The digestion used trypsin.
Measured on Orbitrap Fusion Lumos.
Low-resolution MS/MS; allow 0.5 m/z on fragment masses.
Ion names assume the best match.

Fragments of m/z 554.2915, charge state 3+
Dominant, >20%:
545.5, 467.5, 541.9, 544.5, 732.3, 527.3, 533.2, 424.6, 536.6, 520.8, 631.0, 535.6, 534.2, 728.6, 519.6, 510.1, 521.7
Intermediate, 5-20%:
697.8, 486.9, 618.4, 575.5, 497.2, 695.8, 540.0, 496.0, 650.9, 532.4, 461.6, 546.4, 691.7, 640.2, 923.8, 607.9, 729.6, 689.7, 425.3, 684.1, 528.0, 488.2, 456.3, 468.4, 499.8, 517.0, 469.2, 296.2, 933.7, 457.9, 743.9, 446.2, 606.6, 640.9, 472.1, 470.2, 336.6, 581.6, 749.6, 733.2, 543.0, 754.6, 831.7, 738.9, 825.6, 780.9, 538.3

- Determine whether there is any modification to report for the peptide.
  Yes. The peptide carries the following: oxidation on M9.

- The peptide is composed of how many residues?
  Number of residues: 15.

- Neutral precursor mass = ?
  Neutral mass = 3 × (m/z − 1.00728) = 1659.853 Da.

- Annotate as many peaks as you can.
  y4 at 519.6; y5 at 618.4; y6 at 689.7; y8 at 933.7; y8 2+ at 467.5; y10 2+ at 575.5; y11 2+ at 640.2; y13 2+ at 732.3; y14 2+ at 780.9; y14 3+ at 520.8; b7 at 728.6; b8 at 825.6; b9 2+ at 486.9; b7 iso1 at 729.6

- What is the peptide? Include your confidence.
  TPALETDPM[Oxidation]AVFKPK
Assignment confidence: 99%

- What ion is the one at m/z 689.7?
  Peak at m/z 689.7, assigned y6: the last 6 residues (AVFKPK), charge 1+.

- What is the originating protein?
  Ribophorin II (SELMODRAFT_74404, D8QQJ1), residues 46 to 60.